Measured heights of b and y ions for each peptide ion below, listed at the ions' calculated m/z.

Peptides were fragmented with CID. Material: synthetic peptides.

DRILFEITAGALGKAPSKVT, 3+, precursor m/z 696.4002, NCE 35
219.1339	3	y2
266.1605	1	y5^2
272.1353	2	b2
323.1896	1	b5^2
347.2289	3	y3
365.7265	1	y7^2
385.2194	2	b3
387.7109	2	b6^2
394.2372	6	y8^2
434.2609	2	y4
444.2529	4	b7^2
450.7793	6	y9^2
486.2979	11	y10^2
494.7767	12	b8^2
498.3035	11	b4
514.8086	6	y11^2
530.2953	8	b9^2
531.3137	16	y5
550.3271	11	y12^2
558.8060	23	b10^2
594.3246	33	b11^2
600.8510	7	y13^2
602.3508	18	y6
645.3719	19	b5
650.8666	88	b12^2
679.3774	15	b13^2
721.9143	3	y15^2
730.4457	9	y7
743.4248	4	b14^2
774.4145	21	b6
778.9434	39	b15^2
787.4672	43	y8
795.4485	3	y16^2
827.4698	3	b16^2
851.9905	2	y17^2
870.9858	13	b17^2
887.4985	27	b7
900.5513	19	y9
908.5326	5	y18^2
935.0333	100	b18^2
971.5884	10	y10
984.5675	9	b19^2
986.5831	1	y19^2
988.5462	11	b8
1028.6099	13	y11
1059.5834	11	b9
1099.6470	3	y12
1116.6047	10	b10
1187.6418	26	b11
1200.6947	2	y13
1300.7260	7	b12
1357.7474	3	b13
1442.8213	1	y15
1485.8424	2	b14
1556.8795	2	b15

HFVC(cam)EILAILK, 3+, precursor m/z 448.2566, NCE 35
143.0709	1	b2^2
147.1128	7	y1
187.1441	5	y3^2
260.1969	10	y2
272.6205	11	b4^2
279.2047	10	y5^2
285.1346	7	b2
335.7467	15	y6^2
337.1418	21	b5^2
373.2809	16	y3
384.2030	9	b3
393.6838	43	b6^2
400.2680	6	y7^2
444.3181	5	y4
480.2834	3	y8^2
485.7444	10	b8^2
542.2864	21	b9^2
544.2336	9	b4
557.4021	100	y5
603.3517	2	y10^2
670.4861	18	y6
673.2762	47	b5
786.3604	15	b6
799.5287	8	y7
899.4444	1	b7
959.5594	1	y8
970.4815	2	b8
1083.5656	1	b9

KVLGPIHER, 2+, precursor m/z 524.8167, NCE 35
175.1190	30	y1
228.1707	7	b2
248.1681	1	b5^2
304.1616	10	y2
326.1823	16	y5^2
341.2547	12	b3
354.6930	14	y6^2
398.2762	14	b4
411.2350	42	y7^2
437.7609	3	b8^2
441.2205	14	y3
460.7693	85	y8^2
495.3289	18	b5
554.3045	5	y4
608.4130	7	b6
651.3573	38	y5
708.3787	68	y6
745.4719	25	b7
821.4628	100	y7
874.5145	23	b8
920.5312	33	y8

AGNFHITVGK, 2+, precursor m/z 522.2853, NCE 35
147.1128	1	y1
204.1343	40	y2
243.1088	23	b3
259.1708	1	y5^2
264.1217	1	b5^2
303.2027	28	y3
327.7003	10	y6^2
371.1876	3	b7^2
390.1772	12	b4
401.2345	29	y7^2
404.2504	70	y4
458.2560	65	y8^2
486.7667	72	y9^2
517.3344	14	y5
527.2361	11	b5
640.3202	49	b6
654.3933	100	y6
741.3679	21	b7
801.4617	32	y7
840.4363	34	b8
897.4577	23	b9
915.5047	15	y8
972.5261	1	y9

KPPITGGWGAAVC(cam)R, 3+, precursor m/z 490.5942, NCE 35
162.1075	2	b3^2
168.0784	1	y2^2
175.1190	10	y1
226.1550	5	b2
253.1312	20	y4^2
269.1734	1	b5^2
288.6497	19	y5^2
317.1605	28	y6^2
326.1949	4	b7^2
335.1496	34	y2
410.2001	14	y7^2
419.2345	44	b8^2
434.2180	100	y3
436.2918	12	b4
438.7109	7	y8^2
447.7452	36	b9^2
467.2216	16	y9^2
483.2638	33	b10^2
505.2551	94	y4
517.7454	9	y10^2
518.7823	61	b11^2
537.3395	6	b5
568.3166	14	b12^2
574.2875	7	y11^2
576.2922	26	y5
594.3610	6	b6
633.3137	37	y6
651.3824	14	b7
671.3403	10	y13^2
819.3930	1	y7
837.4617	61	b8
894.4832	9	b9
965.5203	7	b10
1036.5575	1	b11

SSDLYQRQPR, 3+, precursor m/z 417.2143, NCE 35
175.0713	7	b2
175.1190	7	y1
272.1717	3	y2
278.6693	1	y4^2
290.0983	3	b3
342.6986	2	y5^2
400.2303	1	y3
403.1823	2	b4
424.2303	13	y6^2
425.7063	1	b7^2
480.7723	14	y7^2
489.7356	1	b8^2
538.2620	100	b9^2
538.2858	100	y8^2
556.3314	1	y4
566.2457	1	b5
581.8018	14	y9^2
694.3043	1	b6

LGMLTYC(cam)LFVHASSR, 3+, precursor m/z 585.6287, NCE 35
171.1128	1	b2
175.0951	1	y3^2
175.1190	1	y1
262.1510	1	y2
279.1432	6	y5^2
302.1533	16	b3
328.6774	2	y6^2
349.1830	1	y3
402.2116	9	y7^2
415.2374	13	b4
420.2201	4	y4
458.7536	3	y8^2
516.2850	10	b5
538.7689	19	y9^2
557.2791	36	y5
620.3006	74	y10^2
656.3475	3	y6
668.3331	3	b11^2
670.8244	100	y11^2
679.3484	8	b6
727.3665	91	y12^2
747.3676	3	b13^2
790.8836	1	b14^2
792.8867	33	y13^2
803.4158	2	y7
821.3975	46	y14^2
839.3790	2	b7
916.4999	1	y8
952.4631	3	b8
1076.5305	1	y9
1099.5315	1	b9
1198.5999	1	b10
1239.5939	1	y10